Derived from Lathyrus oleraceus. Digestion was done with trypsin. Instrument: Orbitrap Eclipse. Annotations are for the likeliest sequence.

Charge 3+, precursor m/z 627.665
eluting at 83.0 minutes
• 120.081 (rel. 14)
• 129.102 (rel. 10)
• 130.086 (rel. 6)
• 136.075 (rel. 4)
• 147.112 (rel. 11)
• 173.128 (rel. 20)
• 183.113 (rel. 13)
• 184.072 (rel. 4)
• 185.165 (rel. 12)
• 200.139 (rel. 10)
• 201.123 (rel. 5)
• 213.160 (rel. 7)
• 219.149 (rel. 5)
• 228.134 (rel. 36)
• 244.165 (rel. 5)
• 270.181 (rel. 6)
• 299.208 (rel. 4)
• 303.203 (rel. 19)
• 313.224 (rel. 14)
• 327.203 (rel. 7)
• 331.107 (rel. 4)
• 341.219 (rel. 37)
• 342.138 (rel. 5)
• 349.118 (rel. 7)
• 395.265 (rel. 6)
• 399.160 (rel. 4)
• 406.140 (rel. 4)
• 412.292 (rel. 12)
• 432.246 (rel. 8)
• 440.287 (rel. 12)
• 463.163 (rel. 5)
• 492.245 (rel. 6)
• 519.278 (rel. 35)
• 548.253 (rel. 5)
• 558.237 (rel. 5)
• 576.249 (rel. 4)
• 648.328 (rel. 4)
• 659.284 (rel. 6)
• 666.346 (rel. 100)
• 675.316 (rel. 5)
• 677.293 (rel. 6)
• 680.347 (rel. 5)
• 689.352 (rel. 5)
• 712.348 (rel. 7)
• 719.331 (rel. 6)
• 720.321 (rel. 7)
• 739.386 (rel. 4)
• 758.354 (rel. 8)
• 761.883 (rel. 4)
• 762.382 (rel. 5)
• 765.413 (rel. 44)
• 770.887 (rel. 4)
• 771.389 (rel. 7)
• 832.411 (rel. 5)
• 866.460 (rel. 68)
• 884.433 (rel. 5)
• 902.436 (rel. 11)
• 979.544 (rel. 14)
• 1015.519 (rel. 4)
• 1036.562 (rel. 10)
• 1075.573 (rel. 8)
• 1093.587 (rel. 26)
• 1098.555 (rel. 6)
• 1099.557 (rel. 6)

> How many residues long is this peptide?
A total of 20 residues.

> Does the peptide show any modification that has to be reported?
Yes, oxidation on M9.

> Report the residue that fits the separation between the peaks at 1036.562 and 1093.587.
The gap comes to 57.025. The residue that fits is glycine (G), residue mass 57.021.

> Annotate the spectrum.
{"y1": 147.112, "y3": 303.203, "y4": 432.246, "y5": 519.278, "y6": 666.346, "y7": 765.413, "y8": 866.460, "y9": 979.544, "y10": 1036.562, "y11": 1093.587, "y16++": 770.887, "b3": 228.134, "b4": 341.219, "b5": 440.287, "b11": 902.436, "b12": 1015.519, "y1-H2O": 129.102, "y1-NH3": 130.086, "y11-H2O": 1075.573, "y15-H2O++": 712.348, "y16-H2O++": 761.883, "b11-H2O": 884.433, "b13-H2O": 1098.555, "a3": 200.139, "a4": 313.224, "a5": 412.292, "internal-TV-CO": 173.128, "internal-TV-H2O": 183.113, "internal-VL-CO": 185.165, "internal-TV": 201.123, "internal-VL": 213.160, "internal-GVL": 270.181, "internal-GSGM(+15.99)": 349.118, "immonium F": 120.081, "y16-H2O++ isotope": 762.382, "b13-H2O isotope": 1099.557}

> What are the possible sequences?
AGVLVGSGM(+15.99)GGLTVFSEGVK - very strong

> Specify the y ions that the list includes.
y1, y3, y4, y5, y6, y7, y8, y9, y10, y11 and y16.

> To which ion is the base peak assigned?
At m/z 666.346: y6, corresponding to the last 6 residues (FSEGVK), charge 1+.

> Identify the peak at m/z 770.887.
That's y16++ at m/z 770.887, in other words the last 16 residues (VGSGMGGLTVFSEGVK), charge 2+.